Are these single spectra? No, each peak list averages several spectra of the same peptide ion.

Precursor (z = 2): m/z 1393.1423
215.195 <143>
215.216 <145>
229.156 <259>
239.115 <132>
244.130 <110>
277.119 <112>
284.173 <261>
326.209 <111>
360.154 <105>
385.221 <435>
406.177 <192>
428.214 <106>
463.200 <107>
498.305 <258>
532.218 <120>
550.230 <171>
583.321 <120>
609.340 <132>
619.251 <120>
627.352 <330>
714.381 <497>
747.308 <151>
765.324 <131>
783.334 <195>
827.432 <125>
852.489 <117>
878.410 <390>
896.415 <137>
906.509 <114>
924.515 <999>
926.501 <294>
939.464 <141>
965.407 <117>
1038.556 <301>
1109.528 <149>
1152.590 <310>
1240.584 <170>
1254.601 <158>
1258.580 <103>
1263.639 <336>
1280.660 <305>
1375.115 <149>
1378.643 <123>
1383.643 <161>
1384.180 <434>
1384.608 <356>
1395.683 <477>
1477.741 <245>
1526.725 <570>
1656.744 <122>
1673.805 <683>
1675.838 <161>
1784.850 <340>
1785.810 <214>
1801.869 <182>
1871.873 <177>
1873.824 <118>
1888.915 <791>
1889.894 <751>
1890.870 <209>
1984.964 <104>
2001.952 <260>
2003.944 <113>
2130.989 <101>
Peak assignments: y2 = 284.173; y3 = 385.221; y4 = 498.305; y5 = 627.352; y6 = 714.381; y8 = 924.515; y9 = 1038.556; y10 = 1152.590; y11 = 1280.660; y12 = 1395.683; y13 = 1526.725; y14 = 1673.805; y16 = 1889.894; y18 = 2130.989; y19^2 = 1109.528; b2 = 277.119; b7 = 783.334; b8 = 896.415; y5-H2O = 609.340; y8-H2O = 906.509; y11-NH3 = 1263.639; y12-NH3 = 1378.643; y15-H2O = 1784.850; y15-NH3 = 1785.810; y16-H2O = 1871.873; y17-H2O = 1984.964; b3-H2O = 406.177; b4-H2O = 463.200; b5-H2O = 550.230; b7-H2O = 765.324; b8-H2O = 878.410; internal-TH = 239.115; internal-GSSQ = 360.154; y16 13C = 1890.870
Peptide call: EFFGSSQLSQ[Deamidated]FMDQNNPLSEITHK
Probability: 0.99
Mods: deamidation on Q10
Calculated mass: 2784.2701 Da
Share of listed intensity explained: 63%
Cleavages seen: 17 of 23
Species: Escherichia coli
Order taken from the database: E1-F2, F3-S5, S9-Q10, P17-L18, H23-K24

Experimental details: The material is from Escherichia coli. Precursor fragmentation: HCD.